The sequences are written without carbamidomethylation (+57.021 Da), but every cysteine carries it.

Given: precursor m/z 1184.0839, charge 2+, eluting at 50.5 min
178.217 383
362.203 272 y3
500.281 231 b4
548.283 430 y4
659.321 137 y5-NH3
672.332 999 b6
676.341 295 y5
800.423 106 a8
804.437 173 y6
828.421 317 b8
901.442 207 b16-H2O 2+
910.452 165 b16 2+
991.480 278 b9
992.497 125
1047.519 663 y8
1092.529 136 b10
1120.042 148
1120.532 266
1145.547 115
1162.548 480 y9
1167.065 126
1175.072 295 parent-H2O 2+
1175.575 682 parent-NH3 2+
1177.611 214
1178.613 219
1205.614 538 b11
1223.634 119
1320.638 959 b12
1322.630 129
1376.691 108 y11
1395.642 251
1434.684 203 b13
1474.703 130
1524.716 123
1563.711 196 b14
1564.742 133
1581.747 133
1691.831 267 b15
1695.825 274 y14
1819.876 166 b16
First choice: LRTEGDGVYTLN[Deamidated]NEKQWTNK, 99%
Formula: C102H159N29O36 | Precursor mass error: +1.3 ppm | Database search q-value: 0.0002 | Order not fixed by the main ion series: L1-E4, G5-D6, G7-V8, T18-K20

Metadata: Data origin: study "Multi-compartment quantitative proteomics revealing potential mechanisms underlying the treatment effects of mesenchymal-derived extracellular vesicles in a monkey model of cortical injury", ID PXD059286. The sample material stems from Macaca mulatta. Sample details: material: depleted plasma; health: cortical injury of primary motor cortex; time: 14 days after injury (before second infusion). The digestion used trypsin. The fragmentation method was HCD, and the measurements were made on Orbitrap Fusion Lumos.